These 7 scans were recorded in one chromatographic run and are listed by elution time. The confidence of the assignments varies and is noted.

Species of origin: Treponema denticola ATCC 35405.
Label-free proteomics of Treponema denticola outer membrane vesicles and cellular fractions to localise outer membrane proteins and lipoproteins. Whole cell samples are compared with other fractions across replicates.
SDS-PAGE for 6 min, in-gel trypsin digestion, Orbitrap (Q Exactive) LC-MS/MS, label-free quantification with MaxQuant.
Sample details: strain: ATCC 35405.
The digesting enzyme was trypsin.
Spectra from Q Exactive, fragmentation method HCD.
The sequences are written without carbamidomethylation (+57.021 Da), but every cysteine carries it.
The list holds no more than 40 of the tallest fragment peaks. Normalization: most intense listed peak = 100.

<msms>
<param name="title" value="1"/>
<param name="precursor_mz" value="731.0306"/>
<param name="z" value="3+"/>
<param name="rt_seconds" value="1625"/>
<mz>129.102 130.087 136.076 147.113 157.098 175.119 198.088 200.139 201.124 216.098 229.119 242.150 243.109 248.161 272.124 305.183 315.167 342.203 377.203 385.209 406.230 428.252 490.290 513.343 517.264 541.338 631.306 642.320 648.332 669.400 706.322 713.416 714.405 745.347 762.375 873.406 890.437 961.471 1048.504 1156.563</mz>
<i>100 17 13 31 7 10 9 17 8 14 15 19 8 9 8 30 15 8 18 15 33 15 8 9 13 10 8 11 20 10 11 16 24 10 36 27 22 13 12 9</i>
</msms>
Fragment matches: 129.10 y1-H2O+ | 130.09 y1-NH3+ | 147.11 y1+ | 198.09 QS-H2O internal | 200.14 b2+ | 201.12 DL-CO internal | 216.10 QS internal | 229.12 DL internal | 242.15 LQ internal | 243.11 QN internal | 248.16 y2+ | 305.18 y3+ | 315.17 b3+ | 342.20 DLL internal | 406.23 y4+ | 428.25 b4+ | 513.34 a5+ | 517.26 y5-NH3+ | 541.34 b5+ | 631.31 y6-NH3+ | 642.32 b13-NH3++ | 648.33 y6+ | 669.40 b6+ | 745.35 y7-NH3+ | 762.38 y7+ | 873.41 y8-NH3+ | 890.44 y8+ | 961.47 y9+ | 1048.50 y10+
Best match: AKDLLQSGNTNSAQNNQTGTK via the M+1 peak (0.95)
Modifications: none
Theoretical neutral mass: 2189.0673 Da
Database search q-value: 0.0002
From protein: PBS lyase HEAT-like repeat domain protein (TDE_0437, Q73QK6)
Organism: Treponema denticola
Stretches of unproven order: A1-K2, S7-N11, N16-Q17

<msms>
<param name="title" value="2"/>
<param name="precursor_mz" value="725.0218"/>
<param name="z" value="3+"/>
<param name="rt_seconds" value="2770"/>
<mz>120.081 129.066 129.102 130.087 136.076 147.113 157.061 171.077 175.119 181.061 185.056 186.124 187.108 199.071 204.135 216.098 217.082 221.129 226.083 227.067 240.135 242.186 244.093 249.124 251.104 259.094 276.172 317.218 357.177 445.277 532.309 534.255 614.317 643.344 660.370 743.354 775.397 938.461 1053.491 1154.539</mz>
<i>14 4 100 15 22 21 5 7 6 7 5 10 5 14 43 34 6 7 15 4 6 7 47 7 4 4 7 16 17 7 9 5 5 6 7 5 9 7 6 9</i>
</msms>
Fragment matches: 120.08 imm(F) | 129.07 GA internal | 129.10 y1-H2O+ | 130.09 y1-NH3+ | 136.08 imm(Y) | 147.11 y1+ | 186.12 y2-H2O+ | 187.11 y2-NH3+ | 199.07 TD-H2O internal | 204.14 y2+ | 216.10 a2+ | 217.08 TD internal | 226.08 b2-H2O+ | 227.07 b2-NH3+ | 242.19 LK internal | 244.09 b2+ | 259.09 EE internal | 276.17 FK internal | 317.22 y3+ | 357.18 b3+ | 445.28 y5+ | 532.31 y6+ | 534.26 KEEF internal | 614.32 b5+ | 643.34 y7-NH3+ | 660.37 y7+ | 743.35 b6+ | 775.40 y8+ | 938.46 y9+ | 1053.49 y10+ | 1154.54 y11+
Best match: NELKEEFKTDYDQSGAIGK via the M+1 peak (0.99)
Modifications: none
Theoretical neutral mass: 2171.0382 Da
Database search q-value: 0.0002
From protein: Glycine--tRNA ligase (glyQS, Q73RR5)
Organism: Treponema denticola
Stretches of unproven order: N1-E2, K4-E5, F7-K8, G15-A16

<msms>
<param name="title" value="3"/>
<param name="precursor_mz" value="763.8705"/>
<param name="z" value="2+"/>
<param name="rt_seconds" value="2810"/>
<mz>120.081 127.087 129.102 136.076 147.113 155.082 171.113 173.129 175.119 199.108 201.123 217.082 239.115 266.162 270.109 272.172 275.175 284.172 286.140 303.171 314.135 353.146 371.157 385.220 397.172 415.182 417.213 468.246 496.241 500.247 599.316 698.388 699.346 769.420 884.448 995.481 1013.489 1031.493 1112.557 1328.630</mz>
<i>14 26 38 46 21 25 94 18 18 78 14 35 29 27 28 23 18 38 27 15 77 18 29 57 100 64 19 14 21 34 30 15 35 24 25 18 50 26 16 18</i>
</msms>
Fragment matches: 129.10 y1-H2O+ | 147.11 y1+ | 171.11 a2+ | 173.13 TV-CO internal | 199.11 b2+ | 201.12 TV internal | 217.08 DT internal | 239.12 TH internal | 266.16 y2-H2O+ | 284.17 y2+ | 286.14 a3+ | 314.14 b3+ | 385.22 y3+ | 397.17 b4-H2O+ | 415.18 b4+ | 496.24 b5-H2O+ | 500.25 y4+ | 599.32 y5+ | 698.39 y6+ | 769.42 y7+ | 884.45 y8+ | 995.48 y9-H2O+ | 1013.49 y9+ | 1112.56 y10+ | 1328.63 y12+
Best match: [Delta:H(2)C(2)]-TADTVEDAVVDTHK (0.85); else something unlisted (0.15)
Modifications: an acetaldehyde adduct on the N-terminus
Theoretical neutral mass: 1525.7260 Da
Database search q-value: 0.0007
From protein: Elongation factor P (efp, Q73P31)
Organism: Treponema denticola
Stretches of unproven order: T1-A2

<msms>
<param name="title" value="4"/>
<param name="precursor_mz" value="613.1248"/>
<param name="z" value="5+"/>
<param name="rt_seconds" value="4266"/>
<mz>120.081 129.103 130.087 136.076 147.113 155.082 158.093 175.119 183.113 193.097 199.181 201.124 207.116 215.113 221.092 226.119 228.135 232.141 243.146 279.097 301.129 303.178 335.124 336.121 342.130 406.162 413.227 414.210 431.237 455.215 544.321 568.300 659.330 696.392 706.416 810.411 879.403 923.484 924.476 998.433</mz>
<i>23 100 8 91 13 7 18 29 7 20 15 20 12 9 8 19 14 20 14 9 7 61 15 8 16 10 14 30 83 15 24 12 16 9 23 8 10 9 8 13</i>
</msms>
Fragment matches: 136.08 imm(Y) | 155.08 PG internal | 158.09 y1-NH3+ | 175.12 y1+ | 183.11 VT-H2O internal | 193.10 GY-CO internal | 201.12 VT internal | 215.11 y2-NH3+ | 221.09 GY internal | 228.14 b2+ | 232.14 y2+ | 243.15 NK internal | 279.10 YD internal | 303.18 y3+ | 336.12 GYD internal | 342.13 PED internal | 413.23 y4-H2O+ | 414.21 y4-NH3+ | 431.24 y4+ | 455.22 PEDI internal | 544.32 y5+ | 568.30 PEDIL internal | 696.39 PEDILK internal
Best match: INKPEDILKPGDKVTCM[Oxidation]ILGYDIQAGR via the M+1 peak (0.55); else INKPEDILKP[Oxidation]GDKVTCMILGYDIQAGR via the M+1 peak (0.05); else something unlisted (0.40)

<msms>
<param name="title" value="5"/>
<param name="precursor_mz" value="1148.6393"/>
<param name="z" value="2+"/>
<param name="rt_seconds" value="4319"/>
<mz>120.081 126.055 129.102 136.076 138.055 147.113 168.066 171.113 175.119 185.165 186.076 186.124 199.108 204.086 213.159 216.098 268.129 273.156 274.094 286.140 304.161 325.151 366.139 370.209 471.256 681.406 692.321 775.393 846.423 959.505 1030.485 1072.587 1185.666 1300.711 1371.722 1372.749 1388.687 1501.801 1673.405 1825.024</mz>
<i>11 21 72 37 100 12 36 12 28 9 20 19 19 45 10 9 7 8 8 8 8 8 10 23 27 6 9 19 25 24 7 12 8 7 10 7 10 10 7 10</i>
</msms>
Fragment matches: 129.10 y1-H2O+ | 147.11 y1+ | 171.11 a2+ | 199.11 b2+ | 268.13 b3-H2O+ | 286.14 b3+ | 325.15 b4-H2O+ | 471.26 b5+ | 692.32 y6+ | 1030.49 y9-H2O+ | 1388.69 y13+ | 1501.80 y14+ | 1825.02 y17+
Best match: TPSGKPIIIGGLLQVEQNSSEK via the M+1 peak (0.90)
Modifications: none
Theoretical neutral mass: 2294.2482 Da
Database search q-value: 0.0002
From protein: Conserved domain protein (TDE_1556, Q73MF2)
Organism: Treponema denticola
Stretches of unproven order: T1-P2, G4-K5, P6-I8, G10-E16, Q17-E21

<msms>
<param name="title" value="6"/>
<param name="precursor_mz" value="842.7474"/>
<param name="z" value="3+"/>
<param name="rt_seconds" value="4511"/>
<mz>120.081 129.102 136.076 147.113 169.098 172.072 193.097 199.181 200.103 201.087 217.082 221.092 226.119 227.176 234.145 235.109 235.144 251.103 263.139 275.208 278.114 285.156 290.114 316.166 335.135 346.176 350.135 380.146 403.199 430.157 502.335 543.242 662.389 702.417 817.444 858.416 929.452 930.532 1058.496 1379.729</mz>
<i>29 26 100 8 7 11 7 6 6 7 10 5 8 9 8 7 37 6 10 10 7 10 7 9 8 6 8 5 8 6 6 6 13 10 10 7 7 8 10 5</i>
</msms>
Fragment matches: 120.08 imm(F) | 129.10 y1-H2O+ | 136.08 imm(Y) | 147.11 y1+ | 172.07 NG internal | 193.10 GY-CO internal | 201.09 AE internal | 217.08 SE internal | 221.09 GY internal | 235.11 SF internal | 235.14 a2+ | 251.10 YS internal | 263.14 b2+ | 275.21 y2+ | 278.11 YN internal | 285.16 NGL internal | 335.14 YNG internal | 350.14 SFD internal | 380.15 YSE internal | 430.16 DAEN internal | 502.34 y4+ | 702.42 y6+ | 817.44 y7+ | 930.53 y8+
Best match: VYNGLGYSEYSFDVIDAENIKK via the M+2 peak (0.60); else VYN[Deamidated]GLGYSEYSFDVIDAENIKK via the M+1 peak (0.30)
From protein: Modulator of DNA gyrase family protein (TDE_1309, Q73N47)
Organism: Treponema denticola

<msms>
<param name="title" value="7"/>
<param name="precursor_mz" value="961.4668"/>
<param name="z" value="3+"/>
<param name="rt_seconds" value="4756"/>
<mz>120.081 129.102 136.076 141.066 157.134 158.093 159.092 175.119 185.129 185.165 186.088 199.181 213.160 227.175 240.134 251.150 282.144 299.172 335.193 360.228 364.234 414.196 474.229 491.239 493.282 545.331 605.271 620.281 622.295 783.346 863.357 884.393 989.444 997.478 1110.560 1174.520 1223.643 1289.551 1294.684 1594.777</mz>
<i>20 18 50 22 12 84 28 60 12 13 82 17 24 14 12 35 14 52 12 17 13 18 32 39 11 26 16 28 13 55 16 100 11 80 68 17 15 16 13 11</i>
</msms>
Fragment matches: 136.08 imm(Y) | 157.13 AL-CO internal | 158.09 a2+ | 175.12 y1+ | 185.13 AL internal | 186.09 b2+ | 199.18 IL-CO internal | 227.18 IL internal | 251.15 LH internal | 282.14 b3-NH3+ | 299.17 b3+ | 414.20 b4+ | 491.24 y4+ | 620.28 y5+ | 783.35 y6+ | 884.39 y7+ | 997.48 y8+ | 1110.56 y9+ | 1174.52 b10+ | 1223.64 y10+ | 1294.68 y11+ | 1594.78 y14+
Best match: NALDYEM[Oxidation]LHALNADAILLTYENMAR via the M+1 peak (0.90); else NALDYEM[Oxidation]LHALN[Deamidated]ADAILLTYENMAR (0.05)
Modifications: oxidation on M7
Theoretical neutral mass: 2880.3786 Da
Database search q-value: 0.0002
From protein: Iron compound ABC transporter, periplasmic iron compound-binding protein, putative (TDE_0748, Q73PP9)
Organism: Treponema denticola
Stretches of unproven order: N1-A2, Y5-A10, N12-D14, N22-A24